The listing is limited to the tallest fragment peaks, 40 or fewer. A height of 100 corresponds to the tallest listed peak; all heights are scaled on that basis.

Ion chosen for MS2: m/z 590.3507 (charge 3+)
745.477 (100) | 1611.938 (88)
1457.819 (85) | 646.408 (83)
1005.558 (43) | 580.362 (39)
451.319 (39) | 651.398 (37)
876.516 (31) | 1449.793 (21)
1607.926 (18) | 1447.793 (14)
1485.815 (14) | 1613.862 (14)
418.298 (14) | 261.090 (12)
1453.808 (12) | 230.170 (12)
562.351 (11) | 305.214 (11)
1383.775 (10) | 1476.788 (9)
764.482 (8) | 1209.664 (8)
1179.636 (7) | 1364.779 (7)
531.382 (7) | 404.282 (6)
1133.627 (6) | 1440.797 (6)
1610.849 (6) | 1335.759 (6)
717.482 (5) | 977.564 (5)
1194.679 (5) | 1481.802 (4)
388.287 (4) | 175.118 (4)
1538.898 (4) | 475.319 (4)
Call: (tmtpro)-LLDVMELAEK(tmtpro), firm
Monoisotopic mass: 1768.0302 Da
Precursor mass error: +0.1 ppm
Matched intensity: 55%
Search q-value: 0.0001
Species: Mus musculus
Measured neutral mass: 1768.030 Da
Stretches of unproven order: none
Annotated peaks: int(ME) = 261.090 | tag ion = 305.214 | b(1) = 418.298 | y(1) = 451.319 | b(2) = 531.382 | y(2)-H2O = 562.351 | y(2) = 580.362 | b(3) = 646.408 | y(3) = 651.398 | a(4) = 717.482 | b(4) = 745.477 | y(4) = 764.482 | b(5) = 876.516 | a(6) = 977.564 | b(6) = 1005.558

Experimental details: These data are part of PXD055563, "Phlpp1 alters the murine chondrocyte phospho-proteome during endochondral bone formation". The sample analysed here came from Mus musculus. Experimental condition: material: chondrocytes; extract: total protein (unenriched); fraction: 10. Digestion of the proteins employed trypsin. MS/MS acquired on Orbitrap Fusion Lumos.